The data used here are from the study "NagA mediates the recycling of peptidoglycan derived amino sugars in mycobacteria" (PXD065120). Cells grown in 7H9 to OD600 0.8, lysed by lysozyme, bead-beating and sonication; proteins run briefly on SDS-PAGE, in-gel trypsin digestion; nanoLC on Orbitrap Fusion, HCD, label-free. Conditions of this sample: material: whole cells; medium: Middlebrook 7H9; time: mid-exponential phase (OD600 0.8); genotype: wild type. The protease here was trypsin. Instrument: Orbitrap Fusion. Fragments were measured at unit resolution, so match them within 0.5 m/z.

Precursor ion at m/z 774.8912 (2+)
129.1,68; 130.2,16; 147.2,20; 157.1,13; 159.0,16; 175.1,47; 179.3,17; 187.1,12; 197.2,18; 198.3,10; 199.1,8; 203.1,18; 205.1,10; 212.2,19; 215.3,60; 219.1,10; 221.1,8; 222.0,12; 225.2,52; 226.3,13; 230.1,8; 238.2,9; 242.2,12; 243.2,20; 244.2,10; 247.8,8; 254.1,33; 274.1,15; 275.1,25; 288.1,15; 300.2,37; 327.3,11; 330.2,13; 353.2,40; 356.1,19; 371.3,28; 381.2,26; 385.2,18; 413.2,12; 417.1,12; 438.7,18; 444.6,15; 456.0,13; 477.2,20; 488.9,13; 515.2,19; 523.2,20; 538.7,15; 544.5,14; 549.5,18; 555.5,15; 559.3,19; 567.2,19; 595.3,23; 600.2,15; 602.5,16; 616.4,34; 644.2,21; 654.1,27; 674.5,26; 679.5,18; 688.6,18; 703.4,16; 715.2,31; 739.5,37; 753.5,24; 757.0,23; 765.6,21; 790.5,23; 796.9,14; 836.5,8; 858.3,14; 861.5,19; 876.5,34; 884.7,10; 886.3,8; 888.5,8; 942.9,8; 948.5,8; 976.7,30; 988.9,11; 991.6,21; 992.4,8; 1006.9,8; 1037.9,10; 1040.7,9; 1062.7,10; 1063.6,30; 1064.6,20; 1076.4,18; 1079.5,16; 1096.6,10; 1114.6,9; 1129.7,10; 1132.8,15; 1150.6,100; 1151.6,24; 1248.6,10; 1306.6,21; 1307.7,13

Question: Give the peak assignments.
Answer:
147.2	y(1)
275.1	y(2)
703.4	y(6)
790.5	y(7)
861.5	y(8)
488.9	y(9)++
1063.6	y(10)
1150.6	y(11)
1306.6	y(13)
654.1	y(13)++
243.2	b(2)
300.2	b(3)
129.1	y(1)-H2O
616.4	y(12)-H2O++
225.2	b(2)-H2O
381.2	b(4)-H2O
215.3	a(2)
371.3	a(4) or y(3)-NH3
1064.6	y(10) isotope
1151.6	y(11) isotope
1307.7	y(13) isotope

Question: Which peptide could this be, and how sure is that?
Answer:
  ELGVSSDASADEIKK (confidence 0.99)

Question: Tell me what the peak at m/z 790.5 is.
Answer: The annotation at m/z 790.5 is y(7), which stands for the last 7 residues (SADEIKK), charge 1+.

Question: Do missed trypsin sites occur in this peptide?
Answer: The number of missed sites is 1: after K14.